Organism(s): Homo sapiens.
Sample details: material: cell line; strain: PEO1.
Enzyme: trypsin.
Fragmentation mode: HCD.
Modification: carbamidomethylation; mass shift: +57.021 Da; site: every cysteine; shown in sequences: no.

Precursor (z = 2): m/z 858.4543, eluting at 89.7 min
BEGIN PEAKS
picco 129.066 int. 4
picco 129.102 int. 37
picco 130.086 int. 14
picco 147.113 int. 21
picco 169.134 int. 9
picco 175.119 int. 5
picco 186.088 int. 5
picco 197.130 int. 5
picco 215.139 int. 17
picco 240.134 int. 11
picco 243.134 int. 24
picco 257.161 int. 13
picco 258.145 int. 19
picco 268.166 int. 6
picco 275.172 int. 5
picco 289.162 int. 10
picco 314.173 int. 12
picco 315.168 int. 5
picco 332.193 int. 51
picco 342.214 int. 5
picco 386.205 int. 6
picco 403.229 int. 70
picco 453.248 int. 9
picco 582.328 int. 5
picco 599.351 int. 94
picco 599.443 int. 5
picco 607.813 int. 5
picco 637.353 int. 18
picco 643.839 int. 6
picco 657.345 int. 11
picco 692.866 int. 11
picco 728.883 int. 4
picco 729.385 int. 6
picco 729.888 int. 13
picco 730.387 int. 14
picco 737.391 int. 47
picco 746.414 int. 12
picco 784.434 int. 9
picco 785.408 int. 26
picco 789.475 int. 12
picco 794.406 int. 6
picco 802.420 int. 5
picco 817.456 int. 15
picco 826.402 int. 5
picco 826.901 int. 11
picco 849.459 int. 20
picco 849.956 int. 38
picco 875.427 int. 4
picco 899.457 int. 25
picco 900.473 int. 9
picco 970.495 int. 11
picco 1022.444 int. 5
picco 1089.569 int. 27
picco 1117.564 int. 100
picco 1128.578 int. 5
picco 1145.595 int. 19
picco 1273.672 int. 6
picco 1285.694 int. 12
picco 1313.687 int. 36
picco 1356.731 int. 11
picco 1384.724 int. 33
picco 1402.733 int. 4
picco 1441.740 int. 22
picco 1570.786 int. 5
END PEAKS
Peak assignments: 1117.564 [b10]; 599.351 [y6]; 403.229 [y4]; 332.193 [y3]; 737.391 [y14^2+]; 849.956 [prec-18^2+ M+1]; 129.102 [y1-18]; 1313.687 [b12]; 1384.724 [b13]; 1089.569 [a10]; 785.408 [b15^2+]; 899.457 [b8]; 243.134 [b2]; 1441.740 [b14]; 147.113 [y1]; 849.459 [prec-18^2+]; 258.145 [y2-17]; 1145.595 [y11]; 637.353 [y12^2+]; 215.139 [a2]; 817.456 [y8]; 130.086 [y1-17]; 257.161 [y2-18]; 746.414 [y7]; 1285.694 [a12]; 314.173 [b3]; 657.345 [b12^2+]; 970.495 [b9]; 1356.731 [a13]; 692.866 [b13^2+]; 169.134 [int. PV-28]; 784.434 [b7]; 453.248 [int. PVAGQ]; 386.205 [y4-17]; 268.166 [int. PVA]; 729.385 [y7-17]; 315.168 [y3-17]; 607.813 [b11^2+]; 275.172 [y2]; 1128.578 [y11-17]; 197.130 [int. PV]; 186.088 [int. GQ]; 582.328 [y6-17]; 1402.733 [y13]; 728.883 [y14-17^2+]; 129.066 [int. AG]
Likeliest peptide: IEAEKGRDAFPVAGQK (confidence 99%)
Modified residues: none
Calculated monoisotopic mass: 1714.9002 Da
Share of listed intensity explained: 88%
Cleavages seen: 13 of 15
Protein: UV excision repair protein RAD23 homolog A (RAD23A, P54725)
Location: 32-47
Organism: Homo sapiens
Observed mass: 1714.894 Da
Order not shown by the fragments: I1-E2, G6-R7